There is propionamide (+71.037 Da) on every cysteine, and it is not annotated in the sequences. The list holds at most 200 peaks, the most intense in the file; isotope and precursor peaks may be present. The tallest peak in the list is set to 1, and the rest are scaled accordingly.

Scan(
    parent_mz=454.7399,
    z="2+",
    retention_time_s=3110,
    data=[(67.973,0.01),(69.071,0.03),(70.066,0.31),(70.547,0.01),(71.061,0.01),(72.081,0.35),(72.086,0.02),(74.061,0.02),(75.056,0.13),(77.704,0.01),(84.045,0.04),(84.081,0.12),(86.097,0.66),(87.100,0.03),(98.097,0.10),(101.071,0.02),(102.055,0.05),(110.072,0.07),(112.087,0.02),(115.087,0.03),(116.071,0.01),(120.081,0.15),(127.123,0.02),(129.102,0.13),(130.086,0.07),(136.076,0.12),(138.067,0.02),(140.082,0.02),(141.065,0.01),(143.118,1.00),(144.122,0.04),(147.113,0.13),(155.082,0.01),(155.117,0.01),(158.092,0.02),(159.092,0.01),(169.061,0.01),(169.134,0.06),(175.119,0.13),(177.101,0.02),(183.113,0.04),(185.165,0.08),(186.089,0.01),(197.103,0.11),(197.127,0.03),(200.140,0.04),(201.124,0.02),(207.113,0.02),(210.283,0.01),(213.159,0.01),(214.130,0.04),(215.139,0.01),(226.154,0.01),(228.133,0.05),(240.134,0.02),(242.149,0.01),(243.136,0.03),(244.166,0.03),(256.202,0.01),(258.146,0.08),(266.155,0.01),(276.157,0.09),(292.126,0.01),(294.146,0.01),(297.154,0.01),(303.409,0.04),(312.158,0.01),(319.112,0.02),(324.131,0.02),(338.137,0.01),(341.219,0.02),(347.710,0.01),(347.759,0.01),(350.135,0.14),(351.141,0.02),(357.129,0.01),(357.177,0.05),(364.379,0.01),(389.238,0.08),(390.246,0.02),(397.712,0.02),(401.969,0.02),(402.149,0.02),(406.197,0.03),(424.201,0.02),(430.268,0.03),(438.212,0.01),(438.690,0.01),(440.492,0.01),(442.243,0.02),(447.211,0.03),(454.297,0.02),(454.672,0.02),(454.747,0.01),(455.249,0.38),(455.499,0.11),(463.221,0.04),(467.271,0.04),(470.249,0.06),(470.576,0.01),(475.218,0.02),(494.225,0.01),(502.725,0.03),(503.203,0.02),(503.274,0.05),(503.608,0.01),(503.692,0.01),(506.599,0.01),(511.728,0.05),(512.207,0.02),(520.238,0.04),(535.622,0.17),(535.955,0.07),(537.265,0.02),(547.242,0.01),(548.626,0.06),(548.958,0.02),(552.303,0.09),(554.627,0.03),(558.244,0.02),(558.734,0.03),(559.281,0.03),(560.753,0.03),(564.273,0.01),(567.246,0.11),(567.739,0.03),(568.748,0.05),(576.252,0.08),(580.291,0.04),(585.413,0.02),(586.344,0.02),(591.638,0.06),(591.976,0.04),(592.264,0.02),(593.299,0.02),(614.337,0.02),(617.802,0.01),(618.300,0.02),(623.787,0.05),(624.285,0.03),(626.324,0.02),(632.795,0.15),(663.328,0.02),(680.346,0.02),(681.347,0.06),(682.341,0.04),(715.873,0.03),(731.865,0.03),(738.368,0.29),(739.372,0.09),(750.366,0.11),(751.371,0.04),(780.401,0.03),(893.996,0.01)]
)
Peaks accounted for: 147.113 = y1 +K | 276.157 = y2 +E | 389.238 = y3 +I | 552.303 = y4 +Y | 681.347 = y5 +E | 397.712 = y6(2+) +L | 228.133 = b2 +NL | 357.177 = b3 +E | 520.238 = b4 +Y | 129.102 = y1-18 | 130.086 = y1-17 | 258.146 = y2-18 | 663.328 = y5-18 | 200.140 = a2 | 406.197 = internal LEY | 84.045 = E-18 immonium | 84.081 = K-17 immonium | 86.097 = L/I immonium | 102.055 = E immonium | 136.076 = Y immonium | 87.100 = L/I immonium 13C | 390.246 = y3 13C
Suggested sequence: NLEYIEK, probability 99%
Modifications: none; Molecular formula: C41H65N9O14; Intensity explained: 23%; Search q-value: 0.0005; Protein match: Zinc finger protein 181 (ZNF181, Q2M3W8); Order taken from the database: none

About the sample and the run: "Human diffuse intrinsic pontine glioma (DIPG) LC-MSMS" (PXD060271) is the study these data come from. Derived from Homo sapiens. Digested with trypsin. The spectra come from Q Exactive HF, and fragmentation was by HCD.